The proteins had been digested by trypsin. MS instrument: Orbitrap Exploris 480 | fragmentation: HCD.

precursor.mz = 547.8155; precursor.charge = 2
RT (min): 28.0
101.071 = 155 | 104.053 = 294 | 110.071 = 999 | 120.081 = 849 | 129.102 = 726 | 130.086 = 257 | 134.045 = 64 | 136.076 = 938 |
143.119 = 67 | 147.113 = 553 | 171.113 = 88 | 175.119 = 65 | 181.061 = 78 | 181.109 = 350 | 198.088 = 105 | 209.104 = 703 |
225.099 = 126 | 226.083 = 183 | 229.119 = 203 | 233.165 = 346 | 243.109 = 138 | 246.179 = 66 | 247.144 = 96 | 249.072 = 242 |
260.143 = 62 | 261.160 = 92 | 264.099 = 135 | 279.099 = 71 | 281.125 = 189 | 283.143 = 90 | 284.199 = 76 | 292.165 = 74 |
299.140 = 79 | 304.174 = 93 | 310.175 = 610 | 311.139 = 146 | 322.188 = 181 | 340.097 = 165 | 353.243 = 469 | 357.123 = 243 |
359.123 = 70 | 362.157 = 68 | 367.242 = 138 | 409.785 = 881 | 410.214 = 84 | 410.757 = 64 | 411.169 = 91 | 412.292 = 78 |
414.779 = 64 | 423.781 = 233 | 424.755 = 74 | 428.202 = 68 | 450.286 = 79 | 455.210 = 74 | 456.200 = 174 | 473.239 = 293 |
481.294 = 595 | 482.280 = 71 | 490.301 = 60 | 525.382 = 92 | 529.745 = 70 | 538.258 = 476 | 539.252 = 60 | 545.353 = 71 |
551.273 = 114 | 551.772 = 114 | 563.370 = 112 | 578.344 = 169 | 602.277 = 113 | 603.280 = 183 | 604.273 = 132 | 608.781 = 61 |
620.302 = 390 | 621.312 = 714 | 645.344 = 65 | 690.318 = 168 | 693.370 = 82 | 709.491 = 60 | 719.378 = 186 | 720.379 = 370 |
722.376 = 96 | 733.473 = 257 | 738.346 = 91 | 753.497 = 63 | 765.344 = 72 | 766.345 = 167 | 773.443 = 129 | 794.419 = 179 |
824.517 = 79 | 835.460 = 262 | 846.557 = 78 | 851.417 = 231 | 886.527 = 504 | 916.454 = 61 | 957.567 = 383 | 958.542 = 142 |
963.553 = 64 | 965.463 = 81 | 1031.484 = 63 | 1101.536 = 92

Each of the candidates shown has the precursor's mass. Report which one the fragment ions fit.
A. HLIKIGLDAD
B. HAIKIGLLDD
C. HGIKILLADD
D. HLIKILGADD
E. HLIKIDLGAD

HAIKIGLLDD, choice B. b and y ions matched: 3 for A, 16 for B, 6 for C, 6 for D and 3 for E.

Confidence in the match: 0.99
Fragment matches:
- 134.045: y1
- 249.072: y2
- 362.157: y3
- 645.344: y6
- 773.443: y7
- 886.527: y8
- 957.567: y9
- 209.104: b2
- 322.188: b3
- 450.286: b4
- 563.370: b5
- 733.473: b7
- 367.242: b7^2
- 846.557: b8
- 423.781: b8^2
- 481.294: b9^2
- 304.174: b3-18
- 545.353: b5-18
- 414.779: b8-18^2
- 181.109: a2
- 284.199: int. IGL
- 412.292: int. IKIG
- 110.071: imm H
Probably co-isolated: FLYDGSYTDFRQK (3+), giving y1 147.113, b2 261.160, b4 539.252, y4 578.344, y5 693.370, y6 794.419, y9 1101.536